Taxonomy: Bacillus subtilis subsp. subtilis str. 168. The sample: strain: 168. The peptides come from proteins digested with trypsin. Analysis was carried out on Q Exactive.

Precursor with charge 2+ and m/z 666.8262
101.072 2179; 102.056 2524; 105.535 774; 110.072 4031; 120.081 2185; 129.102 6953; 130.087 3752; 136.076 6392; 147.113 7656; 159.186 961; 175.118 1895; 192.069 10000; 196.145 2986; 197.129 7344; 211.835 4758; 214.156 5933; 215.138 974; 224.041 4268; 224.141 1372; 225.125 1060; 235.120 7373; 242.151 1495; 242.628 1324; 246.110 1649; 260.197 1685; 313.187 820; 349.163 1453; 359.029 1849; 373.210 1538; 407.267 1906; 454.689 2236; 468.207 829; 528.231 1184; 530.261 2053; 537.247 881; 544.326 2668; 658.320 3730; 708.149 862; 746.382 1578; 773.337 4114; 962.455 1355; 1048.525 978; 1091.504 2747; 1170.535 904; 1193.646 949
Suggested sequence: QLEDTSDHFLK (secure)
Error: +1.6 ppm
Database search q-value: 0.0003
Species: Bacillus subtilis
Order not shown by the fragments: Q1-L2, D4-T5, S6-D7
Fragment ions:
101.072 2179 <a1>; 102.056 2524 <imm. E>; 105.535 774 <?>; 110.072 4031 <imm. H>; 120.081 2185 <imm. F>; 129.102 6953 <y1-H2O>; 130.087 3752 <y1-NH3>; 136.076 6392 <?>; 147.113 7656 <y1>; 159.186 961 <?>; 175.118 1895 <?>; 192.069 10000 <?>; 196.145 2986 <?>; 197.129 7344 <?>; 211.835 4758 <?>; 214.156 5933 <a2>; 215.138 974 <?>; 224.041 4268 <?>; 224.141 1372 <b2-H2O>; 225.125 1060 <b2-NH3>; 235.120 7373 <?>; 242.151 1495 <b2>; 242.628 1324 <?>; 246.110 1649 <?>; 260.197 1685 <y2>; 313.187 820 <?>; 349.163 1453 <?>; 359.029 1849 <?>; 373.210 1538 <?>; 407.267 1906 <y3>; 454.689 2236 <b8-H2O²⁺>; 468.207 829 <b4-H2O>; 528.231 1184 <b9-H2O²⁺>; 530.261 2053 <?>; 537.247 881 <y9-H2O²⁺>; 544.326 2668 <y4>; 658.320 3730 <p-NH3²⁺>; 708.149 862 <?>; 746.382 1578 <y6>; 773.337 4114 <?>; 962.455 1355 <y8>; 1048.525 978 <?>; 1091.504 2747 <y9>; 1170.535 904 <?>; 1193.646 949 <?>